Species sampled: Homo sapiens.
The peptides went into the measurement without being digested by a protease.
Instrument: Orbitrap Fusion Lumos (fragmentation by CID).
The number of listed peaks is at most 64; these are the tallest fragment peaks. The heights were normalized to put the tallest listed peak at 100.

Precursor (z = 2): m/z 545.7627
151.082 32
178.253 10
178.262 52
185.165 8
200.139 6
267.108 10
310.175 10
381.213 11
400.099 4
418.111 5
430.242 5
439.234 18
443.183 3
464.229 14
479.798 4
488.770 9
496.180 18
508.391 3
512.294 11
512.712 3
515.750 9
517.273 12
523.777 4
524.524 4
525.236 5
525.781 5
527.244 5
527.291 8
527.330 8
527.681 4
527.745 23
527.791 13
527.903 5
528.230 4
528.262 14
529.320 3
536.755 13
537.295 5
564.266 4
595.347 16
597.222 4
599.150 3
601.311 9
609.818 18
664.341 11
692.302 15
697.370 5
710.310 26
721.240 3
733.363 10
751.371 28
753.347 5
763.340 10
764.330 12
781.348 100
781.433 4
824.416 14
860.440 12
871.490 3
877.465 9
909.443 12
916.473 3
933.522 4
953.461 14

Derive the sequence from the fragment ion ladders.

The neutral mass is 1089.511 Da for the 2+ precursor at m/z 545.7627.

y ladder as read from the C-terminus, with water plus a proton (19.018) as the base:
y2 310.175: +291.157 = a gap that could be K + Y
y3 381.213: +71.038 = A
y5 595.347: +214.134 = a gap that could be L/I + T
y7 824.416: +229.069 = a gap that could be D + N
y8 953.461: +129.045 = E
Delta (MH+ - last y): 137.06 = H

Beginning at a proton (1.007), read the b ions from the N-terminus:
b2 267.108: +266.101 = a gap that could be E + H
b4 496.180: +229.072 = a gap that could be D + N
b5 597.222: +101.042 = T
b6 710.310: +113.088 = L/I
b7 781.348: +71.038 = A
b8 909.443: +128.095 = K
From: last b ion; to: whole peptide (MH+ - H2O); difference: 163.06 = Y

Result: HE[229.072]TLAKY, incomplete where a mass is shown. Leu and Ile weigh the same, so both are written L.

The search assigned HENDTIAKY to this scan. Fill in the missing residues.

Gap 229.072 -> ND (229.070)
The whole peptide comes to 1089.509 Da, against 1089.511 measured.

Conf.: high, 99%
Fragment ions:
267.108,b_2+
310.175,y_2+
381.213,y_3+
496.180,b_4+
536.755,prec-H2O++
595.347,y_5+
597.222,b_5+
692.302,b_6-H2O+
710.310,b_6+
763.340,b_7-H2O+
764.330,b_7-NH3+
781.348,b_7+
824.416,y_7+
909.443,b_8+
953.461,y_8+